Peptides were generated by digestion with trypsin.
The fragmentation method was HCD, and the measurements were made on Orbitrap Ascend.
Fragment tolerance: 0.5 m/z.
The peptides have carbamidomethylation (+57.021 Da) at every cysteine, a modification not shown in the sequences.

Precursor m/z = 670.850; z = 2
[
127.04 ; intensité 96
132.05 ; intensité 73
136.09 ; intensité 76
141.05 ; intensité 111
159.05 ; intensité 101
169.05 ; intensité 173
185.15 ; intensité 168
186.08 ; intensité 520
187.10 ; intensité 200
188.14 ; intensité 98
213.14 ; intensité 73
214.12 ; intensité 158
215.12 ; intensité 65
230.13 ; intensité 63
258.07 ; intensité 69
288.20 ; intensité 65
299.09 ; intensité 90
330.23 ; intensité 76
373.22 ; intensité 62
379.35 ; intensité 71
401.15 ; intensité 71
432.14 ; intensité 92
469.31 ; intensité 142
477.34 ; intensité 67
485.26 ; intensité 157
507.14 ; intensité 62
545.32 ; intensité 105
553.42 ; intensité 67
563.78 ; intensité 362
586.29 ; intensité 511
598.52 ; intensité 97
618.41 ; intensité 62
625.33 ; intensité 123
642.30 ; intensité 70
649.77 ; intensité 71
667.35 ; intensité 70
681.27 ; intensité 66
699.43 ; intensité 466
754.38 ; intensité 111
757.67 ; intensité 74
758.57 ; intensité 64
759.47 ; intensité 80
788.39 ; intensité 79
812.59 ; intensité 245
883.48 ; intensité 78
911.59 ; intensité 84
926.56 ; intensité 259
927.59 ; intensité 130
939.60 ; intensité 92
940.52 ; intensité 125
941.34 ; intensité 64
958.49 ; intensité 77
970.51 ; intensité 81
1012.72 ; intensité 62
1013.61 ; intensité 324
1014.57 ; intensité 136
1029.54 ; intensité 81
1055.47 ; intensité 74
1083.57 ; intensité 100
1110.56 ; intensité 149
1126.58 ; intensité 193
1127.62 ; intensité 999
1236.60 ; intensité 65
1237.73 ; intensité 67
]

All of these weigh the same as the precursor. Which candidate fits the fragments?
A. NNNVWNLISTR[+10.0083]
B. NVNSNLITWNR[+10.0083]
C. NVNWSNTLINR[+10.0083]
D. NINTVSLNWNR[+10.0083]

B, i.e. NVNSNLITWNR[+10.0083].

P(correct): 99%
Ion assignments: y1 (185.15), y2 (299.09), y3 (485.26), y4 (586.29), y5 (699.43), y6 (812.59), y7 (926.56), y8 (1013.61), y9 (1127.62), b2 (214.12), b6 (642.30), y9-NH3 (1110.56), b6-NH3 (625.33), a2 (186.08), immonium W (159.05), y7 iso1 (927.59), y8 iso1 (1014.57)